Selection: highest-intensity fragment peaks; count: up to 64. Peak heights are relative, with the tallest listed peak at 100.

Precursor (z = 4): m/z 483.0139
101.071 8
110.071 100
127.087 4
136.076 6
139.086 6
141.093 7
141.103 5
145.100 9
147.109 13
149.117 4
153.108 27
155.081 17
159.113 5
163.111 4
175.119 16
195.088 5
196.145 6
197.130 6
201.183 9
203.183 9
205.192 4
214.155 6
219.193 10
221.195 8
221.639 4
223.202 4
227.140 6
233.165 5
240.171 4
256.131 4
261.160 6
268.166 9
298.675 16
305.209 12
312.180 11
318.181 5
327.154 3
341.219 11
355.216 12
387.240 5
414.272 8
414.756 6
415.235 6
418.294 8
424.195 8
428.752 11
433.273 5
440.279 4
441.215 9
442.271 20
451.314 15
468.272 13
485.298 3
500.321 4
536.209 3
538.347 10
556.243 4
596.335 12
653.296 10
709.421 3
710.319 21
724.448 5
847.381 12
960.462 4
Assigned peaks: 175.12 = y1, 312.18 = y2, 441.22 = y3, 556.24 = y4, 653.30 = y5, 327.15 = y5 2+, 710.32 = y6, 847.38 = y7, 424.20 = y7 2+, 960.46 = y8, 442.27 = b1, 221.64 = b1 2+, 596.34 = b3, 298.68 = b3 2+, 709.42 = b4, 355.22 = b4 2+, 428.75 = b5 2+, 485.30 = b6 2+, 261.16 = b2-H2O 2+, 414.27 = a1, 127.09 = internal PG-CO, 155.08 = internal PG, 195.09 = internal HG, 268.17 = internal PGI, 318.18 = internal GIF, 415.24 = internal PGIF, 110.07 = imm(H)
Putative IDs:
1. [iTRAQ8plex]-HPGIFLIHGPDEHR 0.99
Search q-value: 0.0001; Species: Capra hircus; Observed mass: 1928.026 Da; Residues whose order the peaks leave open: P2-G3

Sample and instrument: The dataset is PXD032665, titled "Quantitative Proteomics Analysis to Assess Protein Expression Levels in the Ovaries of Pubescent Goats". The biological source of the sample is Capra hircus. The sample: strain: Anhui white goat; material: ovary; itraq mix: prepubertal and pubertal ovaries. The peptides come from proteins digested with trypsin. Acquisition was done on Q Exactive HF.